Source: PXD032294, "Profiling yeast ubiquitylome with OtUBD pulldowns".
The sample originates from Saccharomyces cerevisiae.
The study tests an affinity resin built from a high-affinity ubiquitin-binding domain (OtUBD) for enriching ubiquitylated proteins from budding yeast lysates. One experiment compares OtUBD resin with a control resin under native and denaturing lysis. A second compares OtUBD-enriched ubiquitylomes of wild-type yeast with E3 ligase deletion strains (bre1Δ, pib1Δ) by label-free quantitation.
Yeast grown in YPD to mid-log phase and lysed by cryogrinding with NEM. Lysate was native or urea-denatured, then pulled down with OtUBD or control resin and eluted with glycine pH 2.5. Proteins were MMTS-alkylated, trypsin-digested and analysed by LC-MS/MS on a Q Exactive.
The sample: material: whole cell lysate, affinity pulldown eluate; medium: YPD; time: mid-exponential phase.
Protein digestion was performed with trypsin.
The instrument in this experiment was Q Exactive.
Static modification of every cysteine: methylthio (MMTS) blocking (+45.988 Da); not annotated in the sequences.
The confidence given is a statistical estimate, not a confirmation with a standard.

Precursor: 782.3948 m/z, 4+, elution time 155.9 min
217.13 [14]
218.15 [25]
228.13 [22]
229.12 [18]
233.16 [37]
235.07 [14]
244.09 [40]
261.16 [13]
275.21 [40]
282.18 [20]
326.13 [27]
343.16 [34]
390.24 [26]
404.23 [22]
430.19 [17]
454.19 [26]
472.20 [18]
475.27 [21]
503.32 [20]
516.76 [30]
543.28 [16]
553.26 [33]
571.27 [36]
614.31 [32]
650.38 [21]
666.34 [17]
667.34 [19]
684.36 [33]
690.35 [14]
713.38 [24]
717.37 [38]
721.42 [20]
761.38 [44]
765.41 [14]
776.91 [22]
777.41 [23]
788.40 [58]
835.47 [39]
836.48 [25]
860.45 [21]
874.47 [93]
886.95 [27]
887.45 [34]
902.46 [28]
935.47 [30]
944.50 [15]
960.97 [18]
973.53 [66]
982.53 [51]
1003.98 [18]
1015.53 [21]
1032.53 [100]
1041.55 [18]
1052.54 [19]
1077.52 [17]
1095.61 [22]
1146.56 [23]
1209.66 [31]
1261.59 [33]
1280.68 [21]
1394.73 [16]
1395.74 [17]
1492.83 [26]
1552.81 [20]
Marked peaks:
275.21: y2 +KK
390.24: y3 +D
503.32: y4 +L
650.38: y5 +F
721.42: y6 +A
835.47: y7 +N
982.53: y8 +F
1095.61: y9 +L
1209.66: y10 +N
1280.68: y11 +A
1394.73: y12 +N
1552.81: y14 +GT
776.91: y14²⁺
886.95: y16²⁺ +GY
1003.98: y18²⁺ +SM[Oxidation]
1077.52: y19²⁺ +F
261.16: b2 +FI
690.35: b6
761.38: b7 +A
874.47: b8 +L
973.53: b9 +V
1146.56: b21²⁺
233.16: a2
430.19: internal-GKED
777.41: y14²⁺ 13C
887.45: y16²⁺ 13C
1395.74: y12 13C
Peptide: FIGKEDALVFSM[Oxidation]GYGTNANLFNAFLDKK (99%)
Formula: C144H216N34O42S; Matched intensity: 44%; Backbone bonds with an ion: 19 of 27; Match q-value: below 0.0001; Organism: Saccharomyces cerevisiae; Observed mass: 3125.550 Da